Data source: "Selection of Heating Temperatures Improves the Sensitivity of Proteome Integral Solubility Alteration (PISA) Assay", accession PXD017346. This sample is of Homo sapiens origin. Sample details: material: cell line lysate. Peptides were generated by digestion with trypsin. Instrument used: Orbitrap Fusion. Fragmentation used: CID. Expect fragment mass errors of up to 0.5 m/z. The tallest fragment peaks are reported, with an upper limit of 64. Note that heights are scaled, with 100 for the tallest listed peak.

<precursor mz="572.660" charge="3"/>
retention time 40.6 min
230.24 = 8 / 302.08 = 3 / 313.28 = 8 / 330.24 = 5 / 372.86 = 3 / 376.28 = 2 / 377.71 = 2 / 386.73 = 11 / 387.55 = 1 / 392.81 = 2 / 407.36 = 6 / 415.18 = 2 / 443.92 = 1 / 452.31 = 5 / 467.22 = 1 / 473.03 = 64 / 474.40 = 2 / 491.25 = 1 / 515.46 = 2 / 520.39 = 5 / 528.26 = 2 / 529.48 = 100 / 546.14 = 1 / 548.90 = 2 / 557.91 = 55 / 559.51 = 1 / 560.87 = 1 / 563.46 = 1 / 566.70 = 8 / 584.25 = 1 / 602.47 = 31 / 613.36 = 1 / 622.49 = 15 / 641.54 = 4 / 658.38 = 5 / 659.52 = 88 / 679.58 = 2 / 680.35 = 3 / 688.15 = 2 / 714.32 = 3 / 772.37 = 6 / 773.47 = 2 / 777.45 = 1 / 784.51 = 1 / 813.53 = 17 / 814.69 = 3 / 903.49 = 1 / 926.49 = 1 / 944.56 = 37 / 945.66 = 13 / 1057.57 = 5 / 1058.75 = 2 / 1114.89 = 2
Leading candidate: [+229.1629]-LIEEVMIGE[-18.0106]DK[+229.1629] - possible / [+229.1629]-LIEEVMIGED[-18.0106]K[+229.1629] - unlikely
The site of the modification is ambiguous.
Taxon: Homo sapiens; Neutral mass: 1714.958 Da
What each peak is (first sequence): y(3) (602.47) | y(4) (659.52) | y(4)++ (330.24) | y(5) (772.37) | y(5)++ (386.73) | y(6)++ (452.31) | b(4) (714.32) | b(5) (813.53) | b(5)++ (407.36) | b(6) (944.56) | b(6)++ (473.03) | b(7) (1057.57) | b(7)++ (529.48) | b(8)++ (557.91) | b(7)-H2O++ (520.39) | y(5) 13C (773.47) | b(5) 13C (814.69) | b(6) 13C (945.66) | b(7) 13C (1058.75)